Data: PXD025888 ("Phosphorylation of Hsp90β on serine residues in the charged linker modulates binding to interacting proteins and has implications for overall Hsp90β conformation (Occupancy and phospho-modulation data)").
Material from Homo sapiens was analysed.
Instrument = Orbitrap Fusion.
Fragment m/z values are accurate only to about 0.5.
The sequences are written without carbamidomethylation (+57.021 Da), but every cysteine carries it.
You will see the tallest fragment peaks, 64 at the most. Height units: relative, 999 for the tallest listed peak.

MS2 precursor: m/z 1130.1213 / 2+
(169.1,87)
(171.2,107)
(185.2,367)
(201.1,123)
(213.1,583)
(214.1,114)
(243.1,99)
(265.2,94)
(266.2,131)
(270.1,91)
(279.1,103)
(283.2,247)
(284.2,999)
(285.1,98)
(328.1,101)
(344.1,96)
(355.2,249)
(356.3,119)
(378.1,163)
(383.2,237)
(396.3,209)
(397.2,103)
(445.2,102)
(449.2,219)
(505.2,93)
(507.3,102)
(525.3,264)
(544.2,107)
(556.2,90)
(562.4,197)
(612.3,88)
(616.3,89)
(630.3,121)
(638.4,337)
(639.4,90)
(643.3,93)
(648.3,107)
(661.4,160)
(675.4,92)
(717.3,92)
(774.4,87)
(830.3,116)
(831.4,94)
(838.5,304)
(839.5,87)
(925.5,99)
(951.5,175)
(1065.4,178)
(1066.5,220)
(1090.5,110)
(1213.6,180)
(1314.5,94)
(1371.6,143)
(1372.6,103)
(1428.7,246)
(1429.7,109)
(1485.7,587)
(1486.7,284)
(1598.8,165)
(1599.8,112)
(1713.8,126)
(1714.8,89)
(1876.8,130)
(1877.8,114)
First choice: VIAVYDLGGGTFDISILEIQK[Label:13C(6)15N(2)] (prob. 0.99)
Molecular formula: C98[13C]6H167N21[15N]2O32
Theoretical neutral mass: 2258.2289 Da
Mass error: -0.4 ppm
Share of listed intensity explained: 70%
Bond coverage: 16 of 20
Source protein: Stress-70 protein, mitochondrial (HSPA9, P38646)
Position in protein: 239-259
Residues whose order the peaks leave open: V1-I2, G10-T11, S15-I16, Q20-K21
What each peak is:
(169.1,87) (n/a)
(171.2,107) (n/a)
(185.2,367) (a2)
(201.1,123) (n/a)
(213.1,583) (b2)
(214.1,114) (n/a)
(243.1,99) (n/a)
(265.2,94) (y2-H2O)
(266.2,131) (b3-H2O)
(270.1,91) (n/a)
(279.1,103) (n/a)
(283.2,247) (y2)
(284.2,999) (b3)
(285.1,98) (n/a)
(328.1,101) (n/a)
(344.1,96) (n/a)
(355.2,249) (a4)
(356.3,119) (n/a)
(378.1,163) (y3-H2O)
(383.2,237) (b4)
(396.3,209) (y3)
(397.2,103) (n/a)
(445.2,102) (n/a)
(449.2,219) (n/a)
(505.2,93) (n/a)
(507.3,102) (y4-H2O)
(525.3,264) (y4)
(544.2,107) (n/a)
(556.2,90) (n/a)
(562.4,197) (n/a)
(612.3,88) (n/a)
(616.3,89) (n/a)
(630.3,121) (n/a)
(638.4,337) (y5)
(639.4,90) (y5 M+1)
(643.3,93) (b6-H2O)
(648.3,107) (n/a)
(661.4,160) (b6)
(675.4,92) (n/a)
(717.3,92) (n/a)
(774.4,87) (b7)
(830.3,116) (n/a)
(831.4,94) (b8)
(838.5,304) (y7)
(839.5,87) (y7 M+1)
(925.5,99) (n/a)
(951.5,175) (y8)
(1065.4,178) (n/a)
(1066.5,220) (y9)
(1090.5,110) (n/a)
(1213.6,180) (y10)
(1314.5,94) (n/a)
(1371.6,143) (y12)
(1372.6,103) (y12 M+1)
(1428.7,246) (y13)
(1429.7,109) (y13 M+1)
(1485.7,587) (y14)
(1486.7,284) (y14 M+1)
(1598.8,165) (y15)
(1599.8,112) (y15 M+1)
(1713.8,126) (y16)
(1714.8,89) (y16 M+1)
(1876.8,130) (y17)
(1877.8,114) (y17 M+1)